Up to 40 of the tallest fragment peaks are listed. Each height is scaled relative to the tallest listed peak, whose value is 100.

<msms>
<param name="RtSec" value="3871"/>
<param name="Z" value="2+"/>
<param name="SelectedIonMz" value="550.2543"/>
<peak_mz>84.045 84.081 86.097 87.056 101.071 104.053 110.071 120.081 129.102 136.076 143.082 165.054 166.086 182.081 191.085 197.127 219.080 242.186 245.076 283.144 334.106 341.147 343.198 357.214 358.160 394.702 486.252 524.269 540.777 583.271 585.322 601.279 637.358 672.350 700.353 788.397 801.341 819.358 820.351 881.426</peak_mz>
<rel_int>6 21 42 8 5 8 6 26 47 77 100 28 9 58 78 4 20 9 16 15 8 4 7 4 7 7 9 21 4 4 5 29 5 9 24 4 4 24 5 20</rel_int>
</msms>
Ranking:
1. SMDELKDVY (secure)
PTMs: none; Elemental formula: C47H74N10O18S; Error: +3.4 ppm; Protein: Transcription elongation factor SPT6 (SUPT6H, Q7KZ85); Location: 456-464; Organism: Homo sapiens
Matched peaks:
84.045,immonium E-H2O
84.081,immonium K-NH3
86.097,immonium L/I
104.053,immonium M
136.076,immonium Y
182.081,y(1)
191.085,a(2)
219.080,b(2)
242.186,int LK
245.076,int DE
334.106,b(3)
343.198,int KDV
357.214,int LKD
358.160,int DEL
524.269,y(4)
637.358,y(5)
801.341,b(7)-H2O
819.358,b(7)
881.426,y(7)

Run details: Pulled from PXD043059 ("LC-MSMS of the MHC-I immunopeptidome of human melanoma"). Sample species: Homo sapiens. The samples were not digested with a protease. Instrument of acquisition: orbitrap.